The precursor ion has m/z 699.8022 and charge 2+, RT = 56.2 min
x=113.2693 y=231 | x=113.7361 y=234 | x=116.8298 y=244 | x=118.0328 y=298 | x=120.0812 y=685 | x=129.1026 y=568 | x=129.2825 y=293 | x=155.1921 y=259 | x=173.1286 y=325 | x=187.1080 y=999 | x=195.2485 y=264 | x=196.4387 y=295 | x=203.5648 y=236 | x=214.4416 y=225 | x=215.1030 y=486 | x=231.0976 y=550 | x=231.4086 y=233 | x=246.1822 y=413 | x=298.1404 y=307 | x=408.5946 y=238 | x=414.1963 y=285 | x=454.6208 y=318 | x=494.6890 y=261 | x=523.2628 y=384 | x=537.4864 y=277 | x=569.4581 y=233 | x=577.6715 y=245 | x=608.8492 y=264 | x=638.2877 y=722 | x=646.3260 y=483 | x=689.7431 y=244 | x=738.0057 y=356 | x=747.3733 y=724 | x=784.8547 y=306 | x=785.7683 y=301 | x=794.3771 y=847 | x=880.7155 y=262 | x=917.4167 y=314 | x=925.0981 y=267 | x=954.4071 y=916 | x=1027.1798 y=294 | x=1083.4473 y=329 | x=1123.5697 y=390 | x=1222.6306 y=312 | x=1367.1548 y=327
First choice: DVTEC[Carbamidomethyl]GVDFNSR, probability 99%
Modified residues: carbamidomethylation on C5
Elemental formula: C56H87N17O23S
Theoretical neutral mass: 1397.5881 Da
Share of listed intensity explained: 33%
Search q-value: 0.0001
Precursor neutral mass: 1397.590 Da
Fragment ions: 187.1080 -> a2; 954.4071 -> y8; 794.3771 -> y7; 638.2877 -> y5; 120.0812 -> imm F; 215.1030 -> b2; 523.2628 -> y4; 1083.4473 -> y9; 298.1404 -> b3-H2O

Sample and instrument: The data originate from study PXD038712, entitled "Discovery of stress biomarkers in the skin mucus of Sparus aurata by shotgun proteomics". The sample was obtained from Sparus aurata. Sample conditions: material: skin mucus; treatment: hypoxia. The protease here was trypsin. Acquisition was done on Q Exactive.